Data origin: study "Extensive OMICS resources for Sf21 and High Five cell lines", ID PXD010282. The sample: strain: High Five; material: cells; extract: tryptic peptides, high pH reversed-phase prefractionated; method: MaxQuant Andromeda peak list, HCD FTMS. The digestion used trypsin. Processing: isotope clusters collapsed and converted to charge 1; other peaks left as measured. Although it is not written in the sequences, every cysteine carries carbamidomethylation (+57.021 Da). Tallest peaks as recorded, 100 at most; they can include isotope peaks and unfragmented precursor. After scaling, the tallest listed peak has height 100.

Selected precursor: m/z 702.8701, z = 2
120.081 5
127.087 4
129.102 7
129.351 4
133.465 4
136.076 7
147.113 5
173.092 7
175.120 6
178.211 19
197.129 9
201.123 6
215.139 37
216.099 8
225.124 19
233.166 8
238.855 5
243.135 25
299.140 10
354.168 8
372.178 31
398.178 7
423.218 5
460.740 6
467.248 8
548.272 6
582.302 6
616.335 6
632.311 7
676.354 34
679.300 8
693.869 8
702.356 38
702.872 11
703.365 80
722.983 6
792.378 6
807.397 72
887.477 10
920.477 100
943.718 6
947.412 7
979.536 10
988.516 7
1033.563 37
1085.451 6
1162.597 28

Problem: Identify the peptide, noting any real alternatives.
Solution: ELEILMMQNRK (almost certain, 99%)

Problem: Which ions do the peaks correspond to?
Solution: y1-H2O at 129.102, y1 at 147.113, a2 at 215.139, b2-H2O at 225.124, b2 at 243.135, b3-H2O at 354.168, b3 at 372.178, y7++ at 460.740, b4-H2O at 467.248, y5 at 676.354, p-H2O++ at 693.869, p++ at 702.872, y6 at 807.397, y7 at 920.477, y8 at 1033.563, y9 at 1162.597

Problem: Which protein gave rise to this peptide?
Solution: Large ribosomal subunit protein eL32 (RpL32, Q962T1, Spodoptera frugiperda), residues 83 to 93; the same sequence is also encoded elsewhere (other genes: 1).

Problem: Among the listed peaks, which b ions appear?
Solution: b2 and b3.

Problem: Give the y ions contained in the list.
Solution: y1, y5, y6, y7, y8 and y9.